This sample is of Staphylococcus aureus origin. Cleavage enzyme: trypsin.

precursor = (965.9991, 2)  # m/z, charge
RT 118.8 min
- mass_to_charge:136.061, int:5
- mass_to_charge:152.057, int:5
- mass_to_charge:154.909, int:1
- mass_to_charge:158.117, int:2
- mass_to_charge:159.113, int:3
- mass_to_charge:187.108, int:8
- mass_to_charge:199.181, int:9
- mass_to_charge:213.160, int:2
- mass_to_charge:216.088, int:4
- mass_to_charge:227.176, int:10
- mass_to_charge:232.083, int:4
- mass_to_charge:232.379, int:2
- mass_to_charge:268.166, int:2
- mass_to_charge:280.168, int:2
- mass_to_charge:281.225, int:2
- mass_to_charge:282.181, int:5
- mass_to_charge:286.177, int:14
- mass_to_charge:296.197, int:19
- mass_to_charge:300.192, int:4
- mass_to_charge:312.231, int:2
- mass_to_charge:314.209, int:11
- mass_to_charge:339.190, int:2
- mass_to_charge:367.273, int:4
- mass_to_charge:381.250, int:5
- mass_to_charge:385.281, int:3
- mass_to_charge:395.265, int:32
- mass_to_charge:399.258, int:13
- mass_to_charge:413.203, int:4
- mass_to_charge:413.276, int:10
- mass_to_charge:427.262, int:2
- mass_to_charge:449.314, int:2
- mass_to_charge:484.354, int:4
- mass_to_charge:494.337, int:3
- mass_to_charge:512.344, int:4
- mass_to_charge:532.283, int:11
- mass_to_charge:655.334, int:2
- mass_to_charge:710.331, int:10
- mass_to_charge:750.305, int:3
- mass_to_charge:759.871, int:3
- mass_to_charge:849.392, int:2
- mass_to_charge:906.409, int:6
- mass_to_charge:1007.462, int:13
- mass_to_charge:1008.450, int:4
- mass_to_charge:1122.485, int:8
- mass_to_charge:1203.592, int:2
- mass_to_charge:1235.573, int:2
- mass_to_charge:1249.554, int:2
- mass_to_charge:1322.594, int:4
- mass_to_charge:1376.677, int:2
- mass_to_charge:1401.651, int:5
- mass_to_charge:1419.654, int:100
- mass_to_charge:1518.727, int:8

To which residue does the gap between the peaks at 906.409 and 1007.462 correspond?
They sit 101.053 apart, and that matches threonine (T) (residue mass 101.048).

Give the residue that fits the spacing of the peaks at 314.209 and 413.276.
The two peaks differ by 99.067; this matches valine (V), residue mass 99.068.

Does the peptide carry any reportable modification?
None to report.

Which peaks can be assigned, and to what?
159.113 internal SV-28, 187.108 internal SV, 199.181 a(2), 227.176 b(2), 268.166 internal SVV-18, 282.181 internal ISV-18, 286.177 internal SVV, 296.197 b(3)-18, 300.192 internal ISV, 314.209 b(3), 385.281 a(4), 395.265 b(4)-18, 399.258 internal ISVV, 413.203 internal PSID, 413.276 b(4), 494.337 b(5)-18, 512.344 b(5), 532.283 y(4), 710.331 y(13)^2+, 759.871 y(14)^2+, 849.392 y(7), 906.409 y(8), 1007.462 y(9), 1122.485 y(10), 1235.573 y(11), 1322.594 y(12), 1401.651 y(13)-18, 1419.654 y(13), 1518.727 y(14)

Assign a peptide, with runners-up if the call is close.
LISVVPSIDTGVCDQQTR
P(correct): 99%

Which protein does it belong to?
Thiol peroxidase (tpx, P66954), residues 48 to 65.